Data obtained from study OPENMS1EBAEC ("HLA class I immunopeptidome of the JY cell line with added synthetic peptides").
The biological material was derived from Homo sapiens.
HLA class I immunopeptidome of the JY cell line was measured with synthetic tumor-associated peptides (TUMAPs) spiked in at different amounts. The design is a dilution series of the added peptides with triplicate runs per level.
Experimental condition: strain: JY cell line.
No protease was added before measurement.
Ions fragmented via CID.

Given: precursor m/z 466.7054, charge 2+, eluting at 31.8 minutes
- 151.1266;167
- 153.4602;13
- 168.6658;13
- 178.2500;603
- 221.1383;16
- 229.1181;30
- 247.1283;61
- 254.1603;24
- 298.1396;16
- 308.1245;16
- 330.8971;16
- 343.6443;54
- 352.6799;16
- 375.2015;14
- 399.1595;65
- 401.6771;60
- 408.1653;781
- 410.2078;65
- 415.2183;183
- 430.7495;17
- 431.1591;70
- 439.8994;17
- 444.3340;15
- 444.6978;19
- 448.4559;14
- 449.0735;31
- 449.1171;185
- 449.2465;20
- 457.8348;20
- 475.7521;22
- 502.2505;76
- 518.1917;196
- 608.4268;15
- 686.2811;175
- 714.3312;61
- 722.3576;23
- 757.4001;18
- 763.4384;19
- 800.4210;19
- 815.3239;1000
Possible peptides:
#1 AM[+15.9949]PDSPAEV (99%)
Modifications: oxidation on M2 | Molecular formula: C38H61N9O16S | Matched intensity: 44% | Bond coverage: 5 of 8 | Neutral mass: 931.396 Da | Order not fixed by the main ion series: A1-M2, P3-D4, P6-A7
Fragment assignments:
815.3239 b8
518.1917 b5
415.2183 y4
686.2811 b7
502.2505 y5
431.1591 b4
714.3312 y7
247.1283 y2
229.1181 y2-H2O
298.1396 internal PAE